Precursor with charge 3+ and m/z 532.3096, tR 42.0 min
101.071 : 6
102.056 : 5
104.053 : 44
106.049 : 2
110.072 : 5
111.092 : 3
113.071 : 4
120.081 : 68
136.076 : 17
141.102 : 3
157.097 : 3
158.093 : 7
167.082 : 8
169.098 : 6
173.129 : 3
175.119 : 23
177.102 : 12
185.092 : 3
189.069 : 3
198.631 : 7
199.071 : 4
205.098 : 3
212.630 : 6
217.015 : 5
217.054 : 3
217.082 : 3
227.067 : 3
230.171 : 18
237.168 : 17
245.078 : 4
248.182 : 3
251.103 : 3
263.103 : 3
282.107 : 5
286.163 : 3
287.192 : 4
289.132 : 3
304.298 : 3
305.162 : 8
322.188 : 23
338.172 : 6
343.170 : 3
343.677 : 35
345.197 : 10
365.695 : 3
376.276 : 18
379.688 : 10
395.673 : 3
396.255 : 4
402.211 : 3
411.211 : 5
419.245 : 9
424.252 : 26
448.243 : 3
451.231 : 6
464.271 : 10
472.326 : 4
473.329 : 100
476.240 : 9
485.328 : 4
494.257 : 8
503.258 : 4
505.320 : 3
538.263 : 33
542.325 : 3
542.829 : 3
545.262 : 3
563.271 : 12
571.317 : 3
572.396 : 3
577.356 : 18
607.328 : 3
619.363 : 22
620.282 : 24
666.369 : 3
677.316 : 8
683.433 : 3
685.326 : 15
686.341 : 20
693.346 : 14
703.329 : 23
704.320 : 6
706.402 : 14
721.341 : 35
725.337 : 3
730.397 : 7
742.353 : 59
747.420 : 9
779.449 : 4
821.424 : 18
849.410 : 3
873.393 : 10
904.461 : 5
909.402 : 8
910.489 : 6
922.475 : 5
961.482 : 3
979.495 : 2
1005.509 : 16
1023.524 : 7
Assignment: (tmt)-SFLEDTTVPK(tmt)
How sure: 99%
Formula: C67[13C]8H121N13[15N]2O22; Calculated mass: 1593.9020 Da; Backbone bonds with an ion: 8 of 9; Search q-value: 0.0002; Organism: Rattus norvegicus; Neutral mass: 1593.907 Da; Order not fixed by the main ion series: S1-F2
Interpreted peaks:
102.056: immonium E
120.081: immonium F
230.171: whole tag
237.168: y2^2
376.276: y1
464.271: b2
473.329: y2
572.396: y3
577.356: b3
706.402: b4
821.424: b5
904.461: b6-H2O
922.475: b6
1005.509: b7-H2O
1023.524: b7
Further peaks fit a co-eluting peptide: (tmt)-DMSGTMGFSEFR (3+, m/z 531.91): y1 175.119, y2 322.188, y3 451.231, b2 476.240, y4 538.263, b3 563.271, b5 721.341, y6 742.353, y7 873.393, b7 909.402

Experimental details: The biological material was derived from Rattus norvegicus. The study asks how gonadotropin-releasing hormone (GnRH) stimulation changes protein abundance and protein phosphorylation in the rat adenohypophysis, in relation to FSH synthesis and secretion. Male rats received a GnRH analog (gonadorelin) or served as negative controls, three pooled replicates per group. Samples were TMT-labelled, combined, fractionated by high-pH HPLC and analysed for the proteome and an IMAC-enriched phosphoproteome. Sample conditions: material: adenohypophysis; multiplexed conditions: negative control and GnRH (gonadorelin) treated. Digest: trypsin. Spectra were acquired by HCD fragmentation; the instrument was Q Exactive HF.